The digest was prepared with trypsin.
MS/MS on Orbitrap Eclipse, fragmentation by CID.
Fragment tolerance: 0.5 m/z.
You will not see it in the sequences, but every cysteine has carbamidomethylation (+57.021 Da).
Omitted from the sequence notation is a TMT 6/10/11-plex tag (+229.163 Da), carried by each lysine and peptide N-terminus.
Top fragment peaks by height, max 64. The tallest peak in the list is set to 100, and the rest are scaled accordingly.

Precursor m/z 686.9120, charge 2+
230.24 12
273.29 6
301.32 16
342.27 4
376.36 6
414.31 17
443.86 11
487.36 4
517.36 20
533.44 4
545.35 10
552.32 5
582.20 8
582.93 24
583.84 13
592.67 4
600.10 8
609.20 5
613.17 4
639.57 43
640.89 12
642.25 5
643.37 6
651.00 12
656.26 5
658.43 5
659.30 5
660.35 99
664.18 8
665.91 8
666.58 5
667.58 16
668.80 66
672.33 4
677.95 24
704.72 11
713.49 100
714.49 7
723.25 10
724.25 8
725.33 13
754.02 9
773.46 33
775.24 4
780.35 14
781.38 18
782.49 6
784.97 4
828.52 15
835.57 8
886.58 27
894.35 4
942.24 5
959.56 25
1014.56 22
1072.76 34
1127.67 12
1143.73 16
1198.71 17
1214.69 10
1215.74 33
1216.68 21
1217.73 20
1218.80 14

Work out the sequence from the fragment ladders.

The precursor is at m/z 686.9120, its charge is 2+, and its neutral mass is 1371.809 Da.

y series, C-terminal residue first, counted from water plus a proton (19.018):
y(n) 487.36: +468.34 = an unread stretch
y(n) 713.49: +226.13 = maybe E + P, or L/I + L/I; order not shown
y(n) 828.52: +115.03 = D
y(n) 959.56: +131.04 = M
y(n) 1072.76: +113.20 = L/I
Mass difference, last y ion to MH+: 300.06 = A with the terminal +229.16

b ladder, read from the N-terminal end, beginning with a proton (1.007):
b1 301.32: +300.31 = A with the terminal +229.16
b2 414.31: +112.99 = L/I
b3 545.35: +131.04 = M
b4 660.35: +115.00 = D
b5 773.46: +113.11 = L/I
b6 886.58: +113.12 = L/I
b7 1014.56: +127.98 = Q
b8 1127.67: +113.11 = L/I
b9 1198.71: +71.04 = A
Last b -> MH+ - H2O (whole peptide): 156.10 = R

The matched peptide is ALMDLLQLAR, calculated mass 1371.811 Da. These steps cannot tell L from I.

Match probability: 0.99
Fragment matches: 487.36: y4, 713.49: y6, 828.52: y7, 959.56: y8, 1072.76: y9, 301.32: b1, 414.31: b2, 545.35: b3, 660.35: b4, 773.46: b5, 886.58: b6, 1014.56: b7, 1127.67: b8, 1198.71: b9, 342.27: y3-NH3, 642.25: b4-H2O, 643.37: b4-NH3, 273.29: a1, 517.36: a3, 677.95: precursor-H2O++, 714.49: y6 iso1